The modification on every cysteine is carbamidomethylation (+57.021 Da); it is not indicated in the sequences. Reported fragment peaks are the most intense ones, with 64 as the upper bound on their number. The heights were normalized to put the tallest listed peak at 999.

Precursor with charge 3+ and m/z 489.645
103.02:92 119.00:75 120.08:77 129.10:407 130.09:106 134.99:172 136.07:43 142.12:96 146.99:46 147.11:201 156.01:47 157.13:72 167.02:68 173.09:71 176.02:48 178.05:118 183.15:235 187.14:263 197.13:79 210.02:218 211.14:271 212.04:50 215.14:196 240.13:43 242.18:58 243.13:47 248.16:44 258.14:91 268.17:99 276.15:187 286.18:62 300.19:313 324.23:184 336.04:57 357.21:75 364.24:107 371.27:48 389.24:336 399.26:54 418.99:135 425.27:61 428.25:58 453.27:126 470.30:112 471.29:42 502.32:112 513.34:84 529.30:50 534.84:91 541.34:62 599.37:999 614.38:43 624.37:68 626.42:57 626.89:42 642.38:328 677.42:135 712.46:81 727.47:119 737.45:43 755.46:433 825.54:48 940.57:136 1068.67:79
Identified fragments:
y1 +K	147.11
y2 +E	276.15
y3 +L	389.24
y4 +I	502.32
y5 +P	599.37
y5++	300.19
y6 +I	712.46
y7 +I	825.54
y8 +D	940.57
y9 +K	1068.67
y9++	534.84
y11++ +AI	626.89
y12++ +T	677.42
b2 +IT	215.14
b3 +A	286.18
b4 +I	399.26
b6 +KD	642.38
b7 +I	755.46
y1-H2O	129.10
y1-NH3	130.09
y2-H2O	258.14
b2-H2O	197.13
b3-H2O	268.17
b6-H2O	624.37
b7-H2O	737.45
a2	187.14
a4	371.27
a6	614.38
a7	727.47
int. TA	173.09
int. IP-CO	183.15
int. IP	211.14
int. IK	242.18
int. LE	243.13
int. IIP	324.23
int. IKD	357.21
int. AIKD	428.25
int. PILE	453.27
int. IKDI	470.30
Likeliest peptide: ITAIKDIIPILEK (confident, 99%)
Modifications: none | Elemental formula: C69H123N15O19 | Calculated monoisotopic mass: 1465.9120 Da | Bonds covered: 12 of 12 | Precursor neutral mass: 1465.913 Da

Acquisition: The sample under study is from Arabidopsis thaliana. The digest was prepared with trypsin. Data were collected on Q Exactive.